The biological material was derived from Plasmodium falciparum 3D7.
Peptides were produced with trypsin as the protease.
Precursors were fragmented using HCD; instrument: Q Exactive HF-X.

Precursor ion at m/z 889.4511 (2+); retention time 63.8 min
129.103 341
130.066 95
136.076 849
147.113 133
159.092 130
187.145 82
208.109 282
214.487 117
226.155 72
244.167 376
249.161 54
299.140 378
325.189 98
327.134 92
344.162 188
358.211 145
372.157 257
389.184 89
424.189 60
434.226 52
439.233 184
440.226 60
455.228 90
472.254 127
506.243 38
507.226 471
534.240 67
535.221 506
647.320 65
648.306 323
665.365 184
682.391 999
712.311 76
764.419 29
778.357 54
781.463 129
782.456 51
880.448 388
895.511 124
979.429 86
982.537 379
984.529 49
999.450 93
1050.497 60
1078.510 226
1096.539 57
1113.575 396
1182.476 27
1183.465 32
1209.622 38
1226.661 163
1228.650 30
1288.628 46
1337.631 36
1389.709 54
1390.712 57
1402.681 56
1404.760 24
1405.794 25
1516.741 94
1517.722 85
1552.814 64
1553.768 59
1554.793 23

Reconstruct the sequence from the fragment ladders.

With m/z 889.4511 and charge 2+, the precursor has a neutral mass of 1776.888 Da.

Beginning at water plus a proton (19.018), read the y ions from the C-terminus:
y1 147.113: +128.095 = K
y2 244.167: +97.054 = P
y3 358.211: +114.044 = N
y4 472.254: +114.043 = N
y6 682.391: +210.137 = a gap (could be L/I + P, in either order)
y7 781.463: +99.072 = V
y8 895.511: +114.048 = N
y9 982.537: +87.026 = S
y10 1113.575: +131.038 = M
y11 1226.661: +113.086 = L/I
Delta (MH+ - last y): 551.23 = a gap that this step does not resolve

Result: [gap 551.23]LMSNV[gap 210.137]NNPK, incomplete where a mass is shown. Mass does not tell L from I, so L stands for either.

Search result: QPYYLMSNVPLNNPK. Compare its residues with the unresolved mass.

551.23: QPYY, 551.238 by calculation
210.137: PL, 210.137 by calculation
Total: 1776.887 Da calculated, 1776.888 Da from the precursor.

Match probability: 99%
Labelled peaks:
147.113  y1
244.167  y2
358.211  y3
472.254  y4
682.391  y6
781.463  y7
895.511  y8
982.537  y9
1113.575  y10
1226.661  y11
389.184  b3
129.103  y1-H2O
226.155  y2-H2O
455.228  y4-NH3
665.365  y6-NH3
208.109  b2-H2O
372.157  b3-NH3
534.240  b4-H2O
535.221  b4-NH3
647.320  b5-H2O
648.306  b5-NH3
778.357  b6-H2O
1078.510  b9-H2O
1402.681  b12-H2O
1516.741  b13-H2O
1517.722  b13-NH3
880.448  parent-H2O²⁺
299.140  YY-CO internal
325.189  PLN internal
327.134  YY internal
424.189  PYY internal
439.233  PLNN internal
136.076  imm(Y)